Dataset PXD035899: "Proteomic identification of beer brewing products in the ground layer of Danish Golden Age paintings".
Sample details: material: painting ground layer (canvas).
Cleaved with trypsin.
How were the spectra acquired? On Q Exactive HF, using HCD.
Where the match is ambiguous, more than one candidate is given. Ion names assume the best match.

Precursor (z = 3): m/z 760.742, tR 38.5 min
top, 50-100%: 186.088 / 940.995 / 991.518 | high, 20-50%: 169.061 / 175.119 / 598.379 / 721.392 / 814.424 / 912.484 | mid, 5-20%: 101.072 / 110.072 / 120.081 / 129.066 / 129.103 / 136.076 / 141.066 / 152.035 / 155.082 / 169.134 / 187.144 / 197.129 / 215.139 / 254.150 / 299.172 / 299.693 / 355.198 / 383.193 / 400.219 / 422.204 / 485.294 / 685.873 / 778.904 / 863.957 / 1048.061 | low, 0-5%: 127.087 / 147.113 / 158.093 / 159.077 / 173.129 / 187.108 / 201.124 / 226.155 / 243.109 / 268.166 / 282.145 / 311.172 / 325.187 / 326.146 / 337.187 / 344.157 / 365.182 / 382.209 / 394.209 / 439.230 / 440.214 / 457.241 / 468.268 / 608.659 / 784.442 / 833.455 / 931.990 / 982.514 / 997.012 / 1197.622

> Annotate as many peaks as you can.
175.119 (y1 +R), 485.294 (y4 +PGR), 598.379 (y5 +L), 299.693 (y5++), 784.442 (y7 +AD), 685.873 (y13++), 721.392 (y14++ +A), 778.904 (y15++ +D), 814.424 (y16++ +A), 863.957 (y17++ +V), 912.484 (y18++ +P), 940.995 (y19++ +G), 991.518 (y20++ +T), 1048.061 (y21++ +L), 186.088 (b2 +GQ), 299.172 (b3 +L), 400.219 (b4 +T), 457.241 (b5 +G), 468.268 (y4-NH3), 1197.622 (y11-NH3), 931.990 (y19-H2O++), 982.514 (y20-H2O++), 169.061 (b2-NH3), 282.145 (b3-NH3), 382.209 (b4-H2O), 383.193 (b4-NH3), 439.230 (b5-H2O), 440.214 (b5-NH3), 158.093 (a2), 127.087 (internal-GP-CO), 129.066 (internal-AG), 141.066 (internal-TG-H2O), 155.082 (internal-GP), 159.077 (internal-TG), 169.134 (internal-PV-CO), 173.129 (internal-VT-CO), 187.144 (internal-LT-CO), 197.129 (internal-PV), 201.124 (internal-VT), 215.139 (internal-LT), 254.150 (internal-GPV), 268.166 (internal-PVA), 325.187 (internal-GPVA), 355.198 (internal-TGPV), 101.072 (immonium Q)

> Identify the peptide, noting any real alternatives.
GQLTGPVADAGVTVTEADLPGRR (99%)